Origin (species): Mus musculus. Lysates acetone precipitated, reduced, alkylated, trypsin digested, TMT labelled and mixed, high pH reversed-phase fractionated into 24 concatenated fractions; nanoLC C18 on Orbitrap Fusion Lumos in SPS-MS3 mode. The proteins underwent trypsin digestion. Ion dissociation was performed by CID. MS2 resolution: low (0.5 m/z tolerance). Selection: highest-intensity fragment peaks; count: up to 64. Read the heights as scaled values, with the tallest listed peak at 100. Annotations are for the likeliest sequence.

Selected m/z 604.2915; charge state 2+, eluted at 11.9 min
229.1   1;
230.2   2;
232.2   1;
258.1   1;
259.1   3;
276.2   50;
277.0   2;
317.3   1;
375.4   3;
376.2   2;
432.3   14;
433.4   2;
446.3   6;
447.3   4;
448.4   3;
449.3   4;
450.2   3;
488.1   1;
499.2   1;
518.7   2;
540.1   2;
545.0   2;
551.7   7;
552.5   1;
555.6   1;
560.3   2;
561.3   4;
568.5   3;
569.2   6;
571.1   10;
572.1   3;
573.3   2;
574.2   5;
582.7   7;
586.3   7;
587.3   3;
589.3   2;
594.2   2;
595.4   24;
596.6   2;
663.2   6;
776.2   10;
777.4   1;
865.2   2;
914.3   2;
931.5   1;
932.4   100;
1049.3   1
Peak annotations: 276.2 = y2 +TR, 776.2 = y8, 446.3 = y9²⁺ +D, 432.3 = b2 +(+229.16)-SD, 663.2 = b5 +SGS, 932.4 = b8 +PGD, 259.1 = y2-NH3, 914.3 = b8-H2O, 595.4 = prec-H2O²⁺, 433.4 = b2 13C, 777.4 = y8 13C
Candidate: (+229.16)-SDSGSPGDTR (almost certain, 98%)
Modified residues: a TMT 6/10/11-plex tag on the N-terminus | Formula: C44[13C]4H79N14[15N]O21 | Protein: Rho GTPase-activating protein 21 (Arhgap21, Q6DFV3) | Protein positions: 1700-1709 | Taxon: Mus musculus